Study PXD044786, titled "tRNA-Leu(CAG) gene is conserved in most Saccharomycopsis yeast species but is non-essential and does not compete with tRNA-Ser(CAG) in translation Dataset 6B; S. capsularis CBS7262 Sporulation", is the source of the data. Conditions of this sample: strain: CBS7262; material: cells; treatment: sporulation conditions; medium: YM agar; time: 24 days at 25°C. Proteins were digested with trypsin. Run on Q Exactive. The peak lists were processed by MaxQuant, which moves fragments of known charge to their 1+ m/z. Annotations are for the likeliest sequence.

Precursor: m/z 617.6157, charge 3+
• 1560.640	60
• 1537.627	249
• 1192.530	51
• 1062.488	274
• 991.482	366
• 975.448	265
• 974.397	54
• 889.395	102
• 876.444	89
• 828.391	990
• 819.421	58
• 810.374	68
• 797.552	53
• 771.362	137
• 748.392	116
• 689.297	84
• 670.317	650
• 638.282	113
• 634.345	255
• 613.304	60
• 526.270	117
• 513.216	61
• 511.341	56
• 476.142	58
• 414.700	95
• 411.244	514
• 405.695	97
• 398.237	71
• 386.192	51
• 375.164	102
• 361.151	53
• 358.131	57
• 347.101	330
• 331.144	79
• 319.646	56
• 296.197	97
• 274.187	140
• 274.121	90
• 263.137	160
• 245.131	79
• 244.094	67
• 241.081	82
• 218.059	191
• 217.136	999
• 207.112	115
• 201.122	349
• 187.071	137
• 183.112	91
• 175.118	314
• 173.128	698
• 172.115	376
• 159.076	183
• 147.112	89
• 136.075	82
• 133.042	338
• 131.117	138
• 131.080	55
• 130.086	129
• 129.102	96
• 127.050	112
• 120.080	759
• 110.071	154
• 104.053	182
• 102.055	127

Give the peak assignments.
175.118: y1, 274.187: y2, 411.244: y3, 526.270: y4, 613.304: y5, 670.317: y6, 771.362: y7, 386.192: y7^2+, 828.391: y8, 414.700: y8^2+, 975.448: y9, 1062.488: y10, 689.297: y13^2+, 1537.627: y14, 513.216: y14^3+, 201.122: b2, 810.374: y8-H2O, 405.695: y8-H2O^2+, 183.112: b2-H2O, 296.197: b3-H2O, 173.128: a2, 131.080: internal GT-CO, 159.076: internal GT, 187.071: internal GE, 218.059: internal C[Carbamidomethyl]G, 274.121: internal IC[Carbamidomethyl], 331.144: internal IC[Carbamidomethyl]G, 347.101: internal C[Carbamidomethyl]GE, 361.151: internal SIC[Carbamidomethyl], 476.142: internal C[Carbamidomethyl]GEE, 102.055: imm(E), 110.071: imm(H), 120.080: imm(F), 133.042: imm(C(cam))

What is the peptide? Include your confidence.
LSIC[Carbamidomethyl]GEESFGTGSDHVR (very high, 99%)